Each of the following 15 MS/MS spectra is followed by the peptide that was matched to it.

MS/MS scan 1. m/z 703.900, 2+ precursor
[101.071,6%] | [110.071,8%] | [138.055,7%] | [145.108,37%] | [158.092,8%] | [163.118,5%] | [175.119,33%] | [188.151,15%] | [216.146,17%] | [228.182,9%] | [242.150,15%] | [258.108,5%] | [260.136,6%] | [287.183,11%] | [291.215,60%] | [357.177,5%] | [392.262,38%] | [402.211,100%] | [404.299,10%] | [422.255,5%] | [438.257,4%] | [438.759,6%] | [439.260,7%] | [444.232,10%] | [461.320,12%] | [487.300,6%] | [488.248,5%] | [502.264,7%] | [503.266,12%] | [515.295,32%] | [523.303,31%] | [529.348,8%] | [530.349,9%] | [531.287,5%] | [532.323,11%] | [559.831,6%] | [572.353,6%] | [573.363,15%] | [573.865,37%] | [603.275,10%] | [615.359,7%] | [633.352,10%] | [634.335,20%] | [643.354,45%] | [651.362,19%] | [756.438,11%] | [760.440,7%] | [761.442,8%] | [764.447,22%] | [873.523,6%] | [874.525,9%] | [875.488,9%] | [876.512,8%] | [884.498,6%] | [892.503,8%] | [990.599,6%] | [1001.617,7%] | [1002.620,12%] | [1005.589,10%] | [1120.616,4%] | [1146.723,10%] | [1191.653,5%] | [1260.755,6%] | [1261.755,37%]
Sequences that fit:
1) [iTRAQ4plex]-AADLQIQMTK[iTRAQ4plex] [99%]
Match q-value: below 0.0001; Precursor neutral mass: 1405.785 Da; Order not fixed by the main ion series: none
Fragment assignments:
- b3, 402.211
- y1, 291.215
- b5, 643.354
- y2, 392.262
- cleaved tag, 145.108
- b4, 515.295
- y3, 523.303
- y5, 764.447
- y4-NH3, 634.335
- y4, 651.362
- b1, 216.146
- int. LQ, 242.150
- a1, 188.151
- b2, 287.183
- b6, 756.438
- y7, 1005.589
- y4-H2O, 633.352
- y6, 892.503
- a5, 615.359
- a4, 487.300
- b7, 884.498
- imm. Q, 101.071
- y9, 1191.653
- int. DLQ, 357.177
- y8, 1120.616

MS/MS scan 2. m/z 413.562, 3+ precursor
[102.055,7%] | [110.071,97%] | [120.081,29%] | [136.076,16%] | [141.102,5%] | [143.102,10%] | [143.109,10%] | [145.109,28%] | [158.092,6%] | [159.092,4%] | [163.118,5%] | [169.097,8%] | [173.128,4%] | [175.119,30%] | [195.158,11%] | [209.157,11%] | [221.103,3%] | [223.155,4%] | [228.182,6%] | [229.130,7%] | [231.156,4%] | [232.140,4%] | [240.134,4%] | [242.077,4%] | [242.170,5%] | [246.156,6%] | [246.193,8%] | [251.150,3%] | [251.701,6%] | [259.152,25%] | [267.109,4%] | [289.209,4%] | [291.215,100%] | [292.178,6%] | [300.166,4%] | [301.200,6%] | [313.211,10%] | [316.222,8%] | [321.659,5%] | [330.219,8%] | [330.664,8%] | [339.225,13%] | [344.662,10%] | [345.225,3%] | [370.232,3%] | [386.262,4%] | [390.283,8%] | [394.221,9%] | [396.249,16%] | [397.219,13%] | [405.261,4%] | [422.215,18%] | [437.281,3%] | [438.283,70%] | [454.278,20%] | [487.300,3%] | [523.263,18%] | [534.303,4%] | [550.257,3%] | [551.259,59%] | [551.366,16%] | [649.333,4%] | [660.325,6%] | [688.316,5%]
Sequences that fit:
1) [iTRAQ4plex]-NYEHLFK[iTRAQ4plex] [99%]
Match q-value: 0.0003; Precursor neutral mass: 1237.664 Da; Order not fixed by the main ion series: none
Fragment assignments:
- y1, 291.215
- imm. H, 110.071
- y2, 438.283
- b3, 551.259
- imm. F, 120.081
- cleaved tag, 145.109
- b1, 259.152
- b2, 422.215
- a3, 523.263
- y3, 551.366
- imm. Y, 136.076
- b4^2, 344.662
- a2, 394.221
- imm. E, 102.055
- a4, 660.325
- b4, 688.316
- a1, 231.156
- int. HL-CO, 223.155
- int. EH, 267.109
- int. HL, 251.150

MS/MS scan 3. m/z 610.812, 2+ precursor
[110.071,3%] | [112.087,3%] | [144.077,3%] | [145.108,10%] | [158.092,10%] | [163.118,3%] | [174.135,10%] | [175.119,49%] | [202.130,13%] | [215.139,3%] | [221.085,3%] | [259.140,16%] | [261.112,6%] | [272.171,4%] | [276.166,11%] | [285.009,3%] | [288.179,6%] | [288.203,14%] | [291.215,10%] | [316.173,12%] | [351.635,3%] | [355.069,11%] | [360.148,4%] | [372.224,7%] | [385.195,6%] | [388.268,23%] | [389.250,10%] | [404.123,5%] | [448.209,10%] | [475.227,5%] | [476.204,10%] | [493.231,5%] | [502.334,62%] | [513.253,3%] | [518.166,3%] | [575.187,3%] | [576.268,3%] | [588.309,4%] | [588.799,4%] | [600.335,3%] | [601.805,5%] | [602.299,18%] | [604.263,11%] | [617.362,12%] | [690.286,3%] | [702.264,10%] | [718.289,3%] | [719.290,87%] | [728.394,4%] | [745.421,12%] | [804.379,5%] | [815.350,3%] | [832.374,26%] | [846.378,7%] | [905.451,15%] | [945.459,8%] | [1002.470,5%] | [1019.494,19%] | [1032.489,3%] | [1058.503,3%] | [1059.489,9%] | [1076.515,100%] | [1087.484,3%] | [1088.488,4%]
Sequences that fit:
1) [iTRAQ4plex]-GNC[Carbamidomethyl]QDILTR [99%]
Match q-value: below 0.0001; Protein's organism: Mus musculus; Precursor neutral mass: 1219.609 Da; Order not fixed by the main ion series: none
Fragment assignments:
- b5, 719.290
- y4, 502.334
- y1, 175.119
- b6, 832.374
- y8, 1019.494
- precursor-NH3^2, 602.299
- y2-NH3, 259.140
- y7, 905.451
- b1, 202.130
- y6, 745.421
- b2, 316.173
- y5, 617.362
- b4, 604.263
- y2, 276.166
- b3, 476.204
- a3, 448.209
- b5-NH3, 702.264
- y3, 389.250
- y1-NH3, 158.092
- a1, 174.135
- cleaved tag, 145.108
- b7, 945.459
- y3-NH3, 372.224
- a2, 288.179
- int. C[Carbamidomethyl]QD, 404.123
- a6, 804.379
- precursor-H2O^2, 601.805
- y8-NH3, 1002.470
- y6-NH3, 728.394
- int. LT, 215.139
- a4, 576.268
- int. NC[Carbamidomethyl]QD, 518.166
- b6-NH3, 815.350
- y5-NH3, 600.335
- imm. R-NH3, 112.087

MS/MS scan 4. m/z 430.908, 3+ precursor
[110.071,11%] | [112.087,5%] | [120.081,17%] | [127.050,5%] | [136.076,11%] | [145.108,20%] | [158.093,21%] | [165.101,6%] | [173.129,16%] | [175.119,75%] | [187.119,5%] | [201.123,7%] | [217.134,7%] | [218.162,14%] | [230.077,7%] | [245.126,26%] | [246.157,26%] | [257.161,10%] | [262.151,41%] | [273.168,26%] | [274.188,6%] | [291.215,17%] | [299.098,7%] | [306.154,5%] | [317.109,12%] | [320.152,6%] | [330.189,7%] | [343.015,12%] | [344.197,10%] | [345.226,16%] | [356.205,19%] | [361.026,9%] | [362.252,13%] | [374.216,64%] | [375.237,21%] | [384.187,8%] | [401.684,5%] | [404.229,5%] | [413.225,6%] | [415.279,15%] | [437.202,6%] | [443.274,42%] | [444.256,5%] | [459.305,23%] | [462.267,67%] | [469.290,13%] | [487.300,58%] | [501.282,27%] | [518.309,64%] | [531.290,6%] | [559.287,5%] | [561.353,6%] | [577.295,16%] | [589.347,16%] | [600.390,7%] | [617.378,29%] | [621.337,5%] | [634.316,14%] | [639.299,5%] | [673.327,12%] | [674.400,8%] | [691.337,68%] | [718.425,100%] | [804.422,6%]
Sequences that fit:
1) [iTRAQ4plex]-QTLLGGDSISR [99%]
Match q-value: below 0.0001; Protein's organism: Mus musculus; Precursor neutral mass: 1289.702 Da; Order not fixed by the main ion series: none
Fragment assignments:
- y1, 175.119
- y7, 691.337
- y4, 462.267
- b2, 374.216
- b3, 487.300
- y2, 262.151
- y2-NH3, 245.126
- b1, 273.168
- a3, 459.305
- y3, 375.237
- y1-NH3, 158.093
- cleaved tag, 145.108
- b2-H2O, 356.205
- int. SI-CO, 173.129
- y5, 577.295
- y6, 634.316
- b3-H2O, 469.290
- y7-H2O, 673.327
- int. GGDS, 317.109
- int. SI, 201.123
- int. GGD, 230.077
- b4, 600.390
- y8, 804.422
- y5-H2O, 559.287
- y4-H2O, 444.256
- imm. R-NH3, 112.087

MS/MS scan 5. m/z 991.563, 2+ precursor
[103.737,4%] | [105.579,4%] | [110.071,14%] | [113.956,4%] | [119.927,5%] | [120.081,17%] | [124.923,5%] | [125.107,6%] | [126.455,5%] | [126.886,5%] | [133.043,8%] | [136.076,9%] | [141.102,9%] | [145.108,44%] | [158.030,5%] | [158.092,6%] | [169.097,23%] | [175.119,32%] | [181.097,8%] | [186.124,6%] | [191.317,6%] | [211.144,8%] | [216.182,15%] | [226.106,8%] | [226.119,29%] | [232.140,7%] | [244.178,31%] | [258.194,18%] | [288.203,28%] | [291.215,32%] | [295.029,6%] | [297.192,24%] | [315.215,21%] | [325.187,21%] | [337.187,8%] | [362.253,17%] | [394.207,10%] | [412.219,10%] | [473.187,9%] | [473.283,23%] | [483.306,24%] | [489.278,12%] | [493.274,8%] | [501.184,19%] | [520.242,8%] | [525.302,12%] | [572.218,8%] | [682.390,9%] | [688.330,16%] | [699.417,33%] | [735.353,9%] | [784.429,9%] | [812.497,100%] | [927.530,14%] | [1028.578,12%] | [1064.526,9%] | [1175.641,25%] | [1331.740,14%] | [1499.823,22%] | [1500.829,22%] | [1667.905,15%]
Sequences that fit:
1) [iTRAQ4plex]-VAPAPAGVFTDIPISNIR [99%]
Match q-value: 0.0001; Protein's organism: Mus musculus; Precursor neutral mass: 1981.111 Da; Order not fixed by the main ion series: P3-A4, P5-A6, G7-V8, P13-I14, S15-N16
Fragment assignments:
- y7, 812.497
- cleaved tag, 145.108
- y6, 699.417
- y1, 175.119
- b1, 244.178
- int. PAG, 226.119
- y2, 288.203
- y10, 1175.641
- b4, 483.306
- int. AP, 169.097
- y14 iso1, 1500.829
- y14, 1499.823
- int. PAGV, 325.187
- b2, 315.215
- imm. F, 120.081
- a1, 216.182
- y16, 1667.905
- y12, 1331.740
- y8, 927.530
- int. PISNI, 525.302
- y9, 1028.578
- y4, 489.278
- int. PAPAG, 394.207
- int. PISN, 412.219
- int. AP-CO, 141.102
- y6-NH3, 682.390
- int. APAP, 337.187
- int. PAPAGV, 493.274
- int. IP, 211.144
- y1-NH3, 158.092

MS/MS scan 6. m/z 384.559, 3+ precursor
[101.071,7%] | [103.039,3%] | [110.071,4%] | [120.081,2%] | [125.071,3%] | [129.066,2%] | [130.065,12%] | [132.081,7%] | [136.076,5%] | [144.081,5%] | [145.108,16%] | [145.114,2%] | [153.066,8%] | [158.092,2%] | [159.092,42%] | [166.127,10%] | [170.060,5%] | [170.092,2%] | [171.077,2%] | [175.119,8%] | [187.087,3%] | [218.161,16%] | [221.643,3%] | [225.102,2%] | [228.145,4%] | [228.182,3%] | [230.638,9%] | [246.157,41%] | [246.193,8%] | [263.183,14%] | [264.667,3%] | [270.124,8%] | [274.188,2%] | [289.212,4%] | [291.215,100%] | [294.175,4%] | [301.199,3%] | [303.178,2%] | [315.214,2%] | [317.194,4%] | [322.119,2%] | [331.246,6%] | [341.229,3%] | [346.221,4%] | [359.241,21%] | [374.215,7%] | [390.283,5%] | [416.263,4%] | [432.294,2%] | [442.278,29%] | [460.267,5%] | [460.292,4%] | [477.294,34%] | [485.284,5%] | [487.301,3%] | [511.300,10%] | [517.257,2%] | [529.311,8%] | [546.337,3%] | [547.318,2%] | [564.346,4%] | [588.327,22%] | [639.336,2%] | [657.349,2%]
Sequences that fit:
1) [iTRAQ4plex]-TITSQWK[iTRAQ4plex] [95%]
2) [iTRAQ4plex]-TLTSQWK[iTRAQ4plex] [5%]
I/L variants: identical fragment masses.
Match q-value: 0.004; Precursor neutral mass: 1150.655 Da; Order not fixed by the main ion series: none
Fragment assignments (first sequence):
- y1, 291.215
- imm. W, 159.092
- b1, 246.157
- y2, 477.294
- b3-H2O, 442.278
- y3-NH3, 588.327
- b2, 359.241
- a1, 218.161
- cleaved tag, 145.108
- y2-NH3^2, 230.638
- b4-H2O, 529.311
- imm. Q, 101.071
- a2, 331.246
- y2-NH3, 460.267
- b3, 460.292
- b2-H2O, 341.229
- b4, 547.318
- a3, 432.294
- y1-NH3, 274.188
- y3^2, 303.178

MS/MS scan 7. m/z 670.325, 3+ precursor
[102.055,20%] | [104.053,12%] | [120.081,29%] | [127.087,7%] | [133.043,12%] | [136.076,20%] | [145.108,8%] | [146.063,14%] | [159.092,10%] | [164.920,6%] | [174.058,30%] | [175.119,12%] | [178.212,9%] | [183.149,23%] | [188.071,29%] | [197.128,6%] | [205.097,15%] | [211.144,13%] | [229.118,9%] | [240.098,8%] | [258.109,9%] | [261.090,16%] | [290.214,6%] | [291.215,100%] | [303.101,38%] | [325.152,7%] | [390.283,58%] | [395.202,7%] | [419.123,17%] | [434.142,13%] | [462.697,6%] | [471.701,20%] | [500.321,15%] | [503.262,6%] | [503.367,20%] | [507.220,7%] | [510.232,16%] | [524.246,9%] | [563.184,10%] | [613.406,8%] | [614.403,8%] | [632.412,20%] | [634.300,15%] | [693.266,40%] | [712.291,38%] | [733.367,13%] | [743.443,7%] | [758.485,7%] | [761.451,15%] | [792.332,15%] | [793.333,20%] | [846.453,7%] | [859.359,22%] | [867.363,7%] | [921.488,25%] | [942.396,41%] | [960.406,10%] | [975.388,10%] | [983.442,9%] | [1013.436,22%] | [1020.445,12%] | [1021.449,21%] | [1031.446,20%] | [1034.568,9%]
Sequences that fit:
1) [Acetyl]-MEMEQVNALC[Carbamidomethyl]EELVK[iTRAQ4plex] [99%]
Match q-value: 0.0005; Protein's organism: Mus musculus; Precursor neutral mass: 2007.953 Da; Order not fixed by the main ion series: Q5-A8
Fragment assignments:
- y1, 291.215
- y2, 390.283
- b2, 303.101
- b1, 174.058
- y6, 921.488
- imm. E, 102.055
- y3, 503.367
- y4, 632.412
- int. C[Carbamidomethyl]EE, 419.123
- y5, 761.451
- a1, 146.063
- b3, 434.142
- imm. M, 104.053
- imm. C(cam), 133.043
- b4, 563.184
- b8, 975.388
- y7, 1034.568
- y4-H2O, 614.403
- cleaved tag, 145.108
- y5-H2O, 743.443

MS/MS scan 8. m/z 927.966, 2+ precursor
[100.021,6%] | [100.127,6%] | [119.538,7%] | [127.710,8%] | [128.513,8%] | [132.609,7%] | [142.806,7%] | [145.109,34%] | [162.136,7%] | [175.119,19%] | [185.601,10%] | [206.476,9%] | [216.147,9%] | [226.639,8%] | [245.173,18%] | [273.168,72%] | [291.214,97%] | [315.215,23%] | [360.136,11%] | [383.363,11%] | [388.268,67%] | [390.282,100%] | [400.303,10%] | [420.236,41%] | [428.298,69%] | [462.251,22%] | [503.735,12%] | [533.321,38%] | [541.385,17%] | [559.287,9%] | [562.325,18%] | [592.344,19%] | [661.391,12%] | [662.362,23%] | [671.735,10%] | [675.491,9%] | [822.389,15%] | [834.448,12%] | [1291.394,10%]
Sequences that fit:
1) [iTRAQ4plex]-QFLEC[Carbamidomethyl]AQNQSDVK[iTRAQ4plex] [99%]
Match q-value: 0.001; Precursor neutral mass: 1853.917 Da; Order not fixed by the main ion series: A6-Q7, N8-Q9, S10-D11
Fragment assignments:
- y2, 390.282
- y1, 291.214
- b1, 273.168
- b2, 420.236
- b3, 533.321
- cleaved tag, 145.109
- b4, 662.362
- y4, 592.344
- a1, 245.173
- b5, 822.389
- y6, 834.448
- int. C[Carbamidomethyl]AQ, 360.136

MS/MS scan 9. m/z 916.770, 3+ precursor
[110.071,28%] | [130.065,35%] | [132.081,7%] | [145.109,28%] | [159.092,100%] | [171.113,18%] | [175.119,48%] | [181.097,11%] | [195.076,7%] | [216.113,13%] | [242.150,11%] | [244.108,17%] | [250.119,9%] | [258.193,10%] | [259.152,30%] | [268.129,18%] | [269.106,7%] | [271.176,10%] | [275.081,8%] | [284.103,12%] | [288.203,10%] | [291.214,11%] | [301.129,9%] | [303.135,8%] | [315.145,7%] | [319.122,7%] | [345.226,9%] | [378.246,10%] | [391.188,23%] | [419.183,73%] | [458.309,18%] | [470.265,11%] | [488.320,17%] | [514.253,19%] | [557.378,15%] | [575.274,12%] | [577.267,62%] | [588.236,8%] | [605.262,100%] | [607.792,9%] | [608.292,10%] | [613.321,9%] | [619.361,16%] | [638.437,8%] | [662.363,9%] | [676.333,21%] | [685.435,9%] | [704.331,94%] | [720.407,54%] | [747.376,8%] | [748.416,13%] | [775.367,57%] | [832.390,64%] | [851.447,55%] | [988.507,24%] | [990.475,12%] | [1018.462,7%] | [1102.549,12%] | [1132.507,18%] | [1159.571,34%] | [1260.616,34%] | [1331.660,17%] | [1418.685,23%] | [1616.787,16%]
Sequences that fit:
1) [iTRAQ4plex]-NC[Carbamidomethyl]WVAGWNPTSATGNHMTMSILR [99%]
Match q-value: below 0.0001; Protein's organism: Mus musculus; Precursor neutral mass: 2747.288 Da; Order not fixed by the main ion series: P9-T10, S20-I21
Fragment assignments:
- imm. W, 159.092
- b3, 605.262
- b4, 704.331
- b2, 419.183
- b6, 832.390
- a3, 577.267
- b5, 775.367
- y7, 851.447
- y6, 720.407
- y1, 175.119
- y10, 1159.571
- y11, 1260.616
- b1, 259.152
- imm. H, 110.071
- cleaved tag, 145.109
- y8, 988.507
- y13, 1418.685
- a2, 391.188
- a4, 676.333
- b8, 1132.507
- int. VA, 171.113
- y4, 488.320
- int. GW, 244.108
- y12, 1331.660
- y15, 1616.787
- y5, 619.361
- int. GW-CO, 216.113
- a7, 990.475
- y9, 1102.549
- y2, 288.203
- y2-NH3, 271.176
- int. WN, 301.129
- b3-NH3, 588.236
- a5, 747.376
- int. AGW, 315.145
- int. HM, 269.106
- b7, 1018.462

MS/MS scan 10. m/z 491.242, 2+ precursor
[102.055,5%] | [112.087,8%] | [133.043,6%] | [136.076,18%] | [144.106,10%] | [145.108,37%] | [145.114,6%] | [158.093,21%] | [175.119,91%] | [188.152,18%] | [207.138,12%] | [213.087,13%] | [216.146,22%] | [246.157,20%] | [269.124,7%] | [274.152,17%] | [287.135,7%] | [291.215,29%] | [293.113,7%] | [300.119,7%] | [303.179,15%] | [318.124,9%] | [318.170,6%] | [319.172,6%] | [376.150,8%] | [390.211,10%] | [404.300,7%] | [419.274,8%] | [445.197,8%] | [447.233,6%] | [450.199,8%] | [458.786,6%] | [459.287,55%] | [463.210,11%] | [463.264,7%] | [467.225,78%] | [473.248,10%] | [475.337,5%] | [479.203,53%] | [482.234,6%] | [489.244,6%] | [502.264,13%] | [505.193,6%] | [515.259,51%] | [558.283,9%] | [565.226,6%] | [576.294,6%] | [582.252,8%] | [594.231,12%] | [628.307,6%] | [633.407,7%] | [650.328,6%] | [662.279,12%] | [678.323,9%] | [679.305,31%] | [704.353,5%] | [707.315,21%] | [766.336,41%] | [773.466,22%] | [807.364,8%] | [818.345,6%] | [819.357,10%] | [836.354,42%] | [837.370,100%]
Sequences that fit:
1) [iTRAQ4plex]-ASPDYER [99%]
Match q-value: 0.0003; Precursor neutral mass: 980.469 Da; Order not fixed by the main ion series: none
Fragment assignments:
- y1, 175.119
- y3, 467.225
- b4, 515.259
- y6, 766.336
- cleaved tag, 145.108
- y5, 679.305
- b1, 216.146
- y1-NH3, 158.093
- imm. Y, 136.076
- a1, 188.152
- b2, 303.179
- y5-NH3, 662.279
- b5, 678.323
- int. PDY, 376.150
- imm. R-NH3, 112.087
- y3-NH3, 450.199
- b6, 807.364
- y4, 582.252
- y2-NH3, 287.135
- int. SPD, 300.119
- a5, 650.328
- precursor-H2O^2, 482.234
- y4-NH3, 565.226
- int. PDYE, 505.193
- imm. E, 102.055

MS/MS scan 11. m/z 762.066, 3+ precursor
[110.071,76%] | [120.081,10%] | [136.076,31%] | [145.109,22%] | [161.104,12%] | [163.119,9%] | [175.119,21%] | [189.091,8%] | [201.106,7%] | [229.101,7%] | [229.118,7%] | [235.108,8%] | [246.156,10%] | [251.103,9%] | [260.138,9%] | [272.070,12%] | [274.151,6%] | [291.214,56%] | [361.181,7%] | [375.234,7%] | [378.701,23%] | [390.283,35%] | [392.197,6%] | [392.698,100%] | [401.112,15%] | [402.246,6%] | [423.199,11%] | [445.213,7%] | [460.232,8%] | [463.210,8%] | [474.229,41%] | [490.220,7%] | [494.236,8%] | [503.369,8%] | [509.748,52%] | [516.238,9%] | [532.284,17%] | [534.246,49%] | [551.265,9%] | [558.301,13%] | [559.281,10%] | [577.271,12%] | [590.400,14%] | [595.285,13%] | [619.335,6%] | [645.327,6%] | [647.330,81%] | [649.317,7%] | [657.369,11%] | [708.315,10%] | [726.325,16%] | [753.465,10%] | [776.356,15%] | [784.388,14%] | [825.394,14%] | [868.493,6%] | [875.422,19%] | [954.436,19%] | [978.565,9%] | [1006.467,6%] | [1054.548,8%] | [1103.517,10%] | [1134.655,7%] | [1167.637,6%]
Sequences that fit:
1) [iTRAQ4plex]-GC[Carbamidomethyl]TALHYAVLADDYSIVK[iTRAQ4plex] [99%]
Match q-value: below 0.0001; Protein's organism: Mus musculus; Precursor neutral mass: 2283.176 Da; Order not fixed by the main ion series: G1-T3, A11-D12
Fragment assignments:
- b6^2, 392.698
- b5, 647.330
- imm. H, 110.071
- y1, 291.214
- b8^2, 509.748
- b4, 534.246
- b7^2, 474.229
- y2, 390.283
- imm. Y, 136.076
- cleaved tag, 145.109
- y4, 590.400
- b6, 784.388
- y5, 753.465
- b9^2, 559.281
- int. YS, 251.103
- b4-H2O, 516.238
- y3, 503.369
- y8, 1054.548
- b3, 463.210
- int. YA, 235.108
- a5, 619.335
- y9, 1167.637
- y6, 868.493

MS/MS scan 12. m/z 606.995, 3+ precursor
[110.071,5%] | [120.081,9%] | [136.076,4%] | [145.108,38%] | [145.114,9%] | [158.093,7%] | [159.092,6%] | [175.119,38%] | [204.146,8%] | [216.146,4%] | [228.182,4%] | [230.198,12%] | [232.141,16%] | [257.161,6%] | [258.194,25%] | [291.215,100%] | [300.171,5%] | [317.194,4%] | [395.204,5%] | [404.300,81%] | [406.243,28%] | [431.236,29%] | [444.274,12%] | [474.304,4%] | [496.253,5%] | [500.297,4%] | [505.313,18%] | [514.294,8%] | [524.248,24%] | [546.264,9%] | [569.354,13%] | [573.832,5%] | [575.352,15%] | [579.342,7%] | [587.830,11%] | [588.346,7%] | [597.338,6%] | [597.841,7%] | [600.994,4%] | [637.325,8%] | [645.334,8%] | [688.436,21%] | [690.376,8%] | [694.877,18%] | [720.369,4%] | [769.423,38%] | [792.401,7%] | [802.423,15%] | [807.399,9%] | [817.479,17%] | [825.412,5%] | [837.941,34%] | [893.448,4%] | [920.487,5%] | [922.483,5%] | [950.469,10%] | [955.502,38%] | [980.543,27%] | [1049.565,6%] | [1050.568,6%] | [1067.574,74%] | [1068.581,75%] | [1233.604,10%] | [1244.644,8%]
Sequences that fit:
1) [iTRAQ4plex]-ATIRPWGTFVDQQR [99%]
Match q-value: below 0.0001; Protein's organism: Mus musculus; Precursor neutral mass: 1817.963 Da; Order not fixed by the main ion series: I3-R4, P5-W6
Fragment assignments:
- y1, 175.119
- cleaved tag, 145.108
- y3, 431.236
- b11^2, 694.877
- y13^2, 802.423
- b4-NH3, 569.354
- b9^2, 587.830
- y8, 950.469
- y10, 1233.604
- imm. F, 120.081
- y4, 546.264
- y5, 645.334
- b8^2, 514.294
- y6, 792.401
- y1-NH3, 158.093
- imm. W, 159.092
- b2, 317.194
- b1, 216.146
- y7, 893.448
- precursor-H2O^3, 600.994

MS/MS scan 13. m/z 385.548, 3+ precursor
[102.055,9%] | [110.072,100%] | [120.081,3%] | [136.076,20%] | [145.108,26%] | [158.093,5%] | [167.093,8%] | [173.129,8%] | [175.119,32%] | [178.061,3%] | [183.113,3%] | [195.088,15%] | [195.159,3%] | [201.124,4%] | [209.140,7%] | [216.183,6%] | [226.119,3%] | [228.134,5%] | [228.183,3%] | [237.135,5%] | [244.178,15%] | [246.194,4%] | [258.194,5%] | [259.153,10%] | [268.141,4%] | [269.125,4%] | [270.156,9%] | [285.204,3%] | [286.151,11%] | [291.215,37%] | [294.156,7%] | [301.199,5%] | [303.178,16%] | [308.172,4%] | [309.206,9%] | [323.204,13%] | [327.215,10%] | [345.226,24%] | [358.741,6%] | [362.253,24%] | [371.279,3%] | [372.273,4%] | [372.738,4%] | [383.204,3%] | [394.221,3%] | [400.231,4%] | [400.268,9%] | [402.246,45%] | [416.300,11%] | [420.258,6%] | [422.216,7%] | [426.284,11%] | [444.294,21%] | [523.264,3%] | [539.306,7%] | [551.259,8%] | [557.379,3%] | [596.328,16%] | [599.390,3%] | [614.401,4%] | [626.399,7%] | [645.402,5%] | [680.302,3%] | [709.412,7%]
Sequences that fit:
1) [iTRAQ4plex]-NYEEIAK[iTRAQ4plex] [98%]
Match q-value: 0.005; Protein's organism: Mus musculus; Precursor neutral mass: 1153.622 Da; Order not fixed by the main ion series: none
Fragment assignments:
- y1, 291.215
- cleaved tag, 145.108
- y2, 362.253
- y2-NH3, 345.226
- imm. Y, 136.076
- b1, 259.153
- imm. E, 102.055
- b3, 551.259
- b2, 422.216
- b4, 680.302
- a3, 523.264
- a2, 394.221

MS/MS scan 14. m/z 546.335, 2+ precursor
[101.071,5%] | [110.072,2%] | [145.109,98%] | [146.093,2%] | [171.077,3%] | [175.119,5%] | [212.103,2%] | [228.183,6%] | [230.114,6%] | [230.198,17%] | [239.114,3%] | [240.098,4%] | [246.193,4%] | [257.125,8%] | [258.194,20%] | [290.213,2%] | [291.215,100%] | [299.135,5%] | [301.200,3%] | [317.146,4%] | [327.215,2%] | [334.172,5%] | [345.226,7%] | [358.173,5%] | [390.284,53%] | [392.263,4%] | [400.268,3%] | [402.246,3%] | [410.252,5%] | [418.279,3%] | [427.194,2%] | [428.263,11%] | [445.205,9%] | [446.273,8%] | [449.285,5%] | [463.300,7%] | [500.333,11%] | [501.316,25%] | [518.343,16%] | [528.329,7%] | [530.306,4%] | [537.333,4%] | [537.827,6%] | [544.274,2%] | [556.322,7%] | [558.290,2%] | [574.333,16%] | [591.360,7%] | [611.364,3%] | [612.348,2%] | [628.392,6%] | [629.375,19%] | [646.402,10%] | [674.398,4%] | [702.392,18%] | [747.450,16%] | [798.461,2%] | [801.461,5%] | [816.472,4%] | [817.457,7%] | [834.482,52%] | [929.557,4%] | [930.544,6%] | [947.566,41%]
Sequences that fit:
1) [iTRAQ4plex]-ISTQQVK[iTRAQ4plex] [99%]
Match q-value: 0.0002; Protein's organism: Mus musculus; Precursor neutral mass: 1090.655 Da; Order not fixed by the main ion series: none
Fragment assignments:
- y1, 291.215
- cleaved tag, 145.109
- y2, 390.284
- y6, 834.482
- y3-NH3, 501.316
- b1, 258.194
- y4-NH3, 629.375
- b5, 702.392
- a1, 230.198
- y5, 747.450
- y3, 518.343
- b4, 574.333
- b3-H2O, 428.263
- y3-H2O, 500.333
- y4, 646.402
- int. STQQ, 445.205
- b3, 446.273
- int. QQ, 257.125
- b2, 345.226
- y6-NH3, 817.457
- b4-H2O, 556.322
- y4-H2O, 628.392
- precursor-NH3^2, 537.827
- int. TQ, 230.114
- int. STQ-H2O, 299.135
- int. TQQ, 358.173
- imm. Q, 101.071
- b6, 801.461
- y6-H2O, 816.472
- precursor-H2O^2, 537.333
- int. STQ, 317.146
- a5, 674.398
- a3, 418.279
- b2-H2O, 327.215
- int. TQ-H2O, 212.103

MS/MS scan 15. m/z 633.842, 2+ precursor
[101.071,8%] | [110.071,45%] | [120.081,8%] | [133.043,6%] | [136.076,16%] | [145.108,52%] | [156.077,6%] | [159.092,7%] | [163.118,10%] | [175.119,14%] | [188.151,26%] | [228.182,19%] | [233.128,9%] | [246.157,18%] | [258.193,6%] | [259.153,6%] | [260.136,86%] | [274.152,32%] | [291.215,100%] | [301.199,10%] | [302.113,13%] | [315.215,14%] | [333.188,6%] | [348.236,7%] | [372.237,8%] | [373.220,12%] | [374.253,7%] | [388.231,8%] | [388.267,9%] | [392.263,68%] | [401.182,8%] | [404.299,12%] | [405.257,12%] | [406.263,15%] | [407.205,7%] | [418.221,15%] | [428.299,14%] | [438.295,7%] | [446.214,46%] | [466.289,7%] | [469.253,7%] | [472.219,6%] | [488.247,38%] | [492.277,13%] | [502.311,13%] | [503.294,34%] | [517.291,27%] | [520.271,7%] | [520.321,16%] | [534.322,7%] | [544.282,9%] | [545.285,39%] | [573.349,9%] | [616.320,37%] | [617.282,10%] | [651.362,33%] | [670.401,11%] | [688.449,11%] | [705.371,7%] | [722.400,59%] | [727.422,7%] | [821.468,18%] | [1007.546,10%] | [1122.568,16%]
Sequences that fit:
1) [iTRAQ4plex]-DWVAMQTK[iTRAQ4plex] [99%]
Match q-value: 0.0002; Protein's organism: Mus musculus; Precursor neutral mass: 1265.669 Da; Order not fixed by the main ion series: none
Fragment assignments:
- y1, 291.215
- b1, 260.136
- y2, 392.263
- y5, 722.400
- cleaved tag, 145.108
- b2, 446.214
- b3, 545.285
- b4, 616.320
- y3-NH3, 503.294
- y4, 651.362
- a3, 517.291
- y6, 821.468
- y3, 520.321
- a2, 418.221
- y3-H2O, 502.311
- y7, 1007.546
- imm. Q, 101.071
- y2-H2O, 374.253
- y5-NH3, 705.371
- imm. W, 159.092

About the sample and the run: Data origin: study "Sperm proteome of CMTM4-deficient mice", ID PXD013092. The biological material was derived from Mus musculus. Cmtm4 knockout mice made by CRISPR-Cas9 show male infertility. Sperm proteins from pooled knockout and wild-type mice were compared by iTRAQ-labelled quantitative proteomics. Sample details: material: sperm; itraq mix: Cmtm4 knockout and wild type. Cleavage enzyme: trypsin. Note that the instrument was Q Exactive.